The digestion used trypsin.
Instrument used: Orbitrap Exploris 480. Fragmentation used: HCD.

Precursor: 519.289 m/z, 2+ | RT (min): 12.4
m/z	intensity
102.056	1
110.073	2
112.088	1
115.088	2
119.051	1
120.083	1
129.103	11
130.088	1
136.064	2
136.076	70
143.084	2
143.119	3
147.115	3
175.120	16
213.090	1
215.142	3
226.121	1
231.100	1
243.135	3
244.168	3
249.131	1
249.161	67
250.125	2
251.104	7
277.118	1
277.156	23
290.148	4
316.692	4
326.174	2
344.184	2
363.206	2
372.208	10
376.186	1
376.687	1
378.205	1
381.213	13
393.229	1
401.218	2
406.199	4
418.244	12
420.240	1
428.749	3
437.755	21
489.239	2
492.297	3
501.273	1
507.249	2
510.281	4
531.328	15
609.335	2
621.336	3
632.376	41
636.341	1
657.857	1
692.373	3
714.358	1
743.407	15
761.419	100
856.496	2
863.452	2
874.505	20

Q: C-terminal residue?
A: Arginine (R).

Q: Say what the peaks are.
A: 175.120: y1 +R, 290.148: y2 +D, 418.244: y3 +K, 531.328: y4 +L, 632.376: y5 +T, 316.692: y5++, 761.419: y6 +E, 381.213: y6++, 874.505: y7 +L, 437.755: y7++, 277.156: b2 +YL, 406.199: b3 +E, 507.249: b4 +T, 863.452: b7 +LKD, 401.218: y3-NH3, 743.407: y6-H2O, 372.208: y6-H2O++, 856.496: y7-H2O, 428.749: y7-H2O++, 489.239: b4-H2O, 249.161: a2, 378.205: a3, 510.281: prec-H2O++, 213.090: int ET-H2O, 215.142: int TL, 231.100: int ET, 243.135: int LE, 326.174: int LET-H2O, 344.184: int LET, 102.056: immonium E, 112.088: immonium R-NH3, 136.076: immonium Y

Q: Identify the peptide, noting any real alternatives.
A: YLETLKDR (99%)

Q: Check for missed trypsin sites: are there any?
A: Cleavage did not occur after K6; the total is 1.

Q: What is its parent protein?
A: phosphoenolpyruvate carboxykinase (ATP) (C3Y92_12355, A0A4P6HLF3, Solidesulfovibrio carbinolicus), residues 539 to 546.